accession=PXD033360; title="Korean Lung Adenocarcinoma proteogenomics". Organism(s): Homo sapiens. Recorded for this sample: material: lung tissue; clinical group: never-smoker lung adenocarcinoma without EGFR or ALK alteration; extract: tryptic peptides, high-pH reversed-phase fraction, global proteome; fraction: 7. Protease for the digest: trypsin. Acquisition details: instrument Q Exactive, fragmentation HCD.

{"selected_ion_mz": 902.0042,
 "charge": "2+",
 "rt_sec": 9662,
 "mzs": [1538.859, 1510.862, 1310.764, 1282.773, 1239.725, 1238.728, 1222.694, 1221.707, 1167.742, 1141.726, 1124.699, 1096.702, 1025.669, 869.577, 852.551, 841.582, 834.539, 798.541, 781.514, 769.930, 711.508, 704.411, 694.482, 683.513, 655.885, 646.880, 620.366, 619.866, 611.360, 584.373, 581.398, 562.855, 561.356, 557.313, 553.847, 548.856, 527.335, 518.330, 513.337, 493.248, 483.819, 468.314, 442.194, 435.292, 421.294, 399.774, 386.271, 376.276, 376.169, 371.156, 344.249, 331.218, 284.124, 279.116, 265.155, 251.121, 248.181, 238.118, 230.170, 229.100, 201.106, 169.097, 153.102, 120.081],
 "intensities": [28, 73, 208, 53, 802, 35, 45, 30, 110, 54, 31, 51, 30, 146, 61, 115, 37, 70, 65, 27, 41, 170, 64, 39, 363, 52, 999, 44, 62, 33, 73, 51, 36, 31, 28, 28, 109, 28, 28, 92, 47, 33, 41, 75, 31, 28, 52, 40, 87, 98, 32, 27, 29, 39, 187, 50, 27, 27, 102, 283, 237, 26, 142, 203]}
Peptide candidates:
- [TMT6plex]-RVIISAPSADAPMFV [99%]
Modifications: a TMT 6/10/11-plex tag on the N-terminus; Error: -1.4 ppm; Bonds covered: 11 of 14; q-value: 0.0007; Protein match: Glyceraldehyde-3-phosphate dehydrogenase (GAPDH, P04406); Location: 118-132; Protein's organism: Homo sapiens; Observed mass: 1801.994 Da; Specificity: one end was not made by the enzyme; Order not fixed by the main ion series: V2-I4, F14-V15
Assigned peaks:
m/z 620.366: b10++
m/z 1239.725: b10
m/z 655.885: b11++
m/z 229.100: internal PM
m/z 201.106: internal PM-CO
m/z 1310.764: b11
m/z 120.081: immonium F
m/z 265.155: y2
m/z 704.411: b12++
m/z 869.577: b6
m/z 841.582: a6
m/z 527.335: b8++
m/z 230.170: tag ion
m/z 371.156: internal PSAD
m/z 493.248: y4
m/z 376.169: internal PMF
m/z 581.398: b3-NH3
m/z 1510.862: a13
m/z 798.541: b5
m/z 781.514: b5-NH3
m/z 694.482: b4-NH3
m/z 611.360: b10-H2O++
m/z 852.551: b6-NH3
m/z 1282.773: a11
m/z 646.880: b11-H2O++
m/z 386.271: b1
m/z 1096.702: a9
m/z 562.855: b9++
m/z 251.121: internal MF-CO
m/z 483.819: b7++
m/z 1222.694: b10-NH3
m/z 711.508: b4
m/z 442.194: internal PSADA
m/z 683.513: a4
m/z 279.116: internal MF
m/z 468.314: b2-NH3
m/z 1124.699: b9
m/z 1221.707: b10-H2O
m/z 284.124: internal DAP
m/z 553.847: b9-H2O++
m/z 1538.859: b13
m/z 518.330: b8-H2O++
m/z 769.930: b13++
m/z 169.097: internal AP